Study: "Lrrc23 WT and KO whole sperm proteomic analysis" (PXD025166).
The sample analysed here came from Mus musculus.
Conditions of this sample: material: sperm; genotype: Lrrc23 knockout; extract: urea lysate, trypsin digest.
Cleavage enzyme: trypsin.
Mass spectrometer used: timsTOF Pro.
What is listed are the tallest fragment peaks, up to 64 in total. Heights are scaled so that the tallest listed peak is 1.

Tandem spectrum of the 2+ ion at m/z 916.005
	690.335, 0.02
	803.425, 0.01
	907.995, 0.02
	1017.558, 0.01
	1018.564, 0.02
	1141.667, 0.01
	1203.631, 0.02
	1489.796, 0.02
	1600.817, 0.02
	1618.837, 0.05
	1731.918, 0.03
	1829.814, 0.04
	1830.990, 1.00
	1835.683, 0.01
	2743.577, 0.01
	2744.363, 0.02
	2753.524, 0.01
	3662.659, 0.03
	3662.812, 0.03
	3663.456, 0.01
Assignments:
690.335 y6
803.425 y7
1017.558 y9
1141.667 b9
1203.631 y10
1489.796 y12
1600.817 y13-H2O
1618.837 y13
1731.918 y14
1830.990 precursor
Suggested sequence: VLETK(cam)WTLLQEQGTK (prob. 0.35)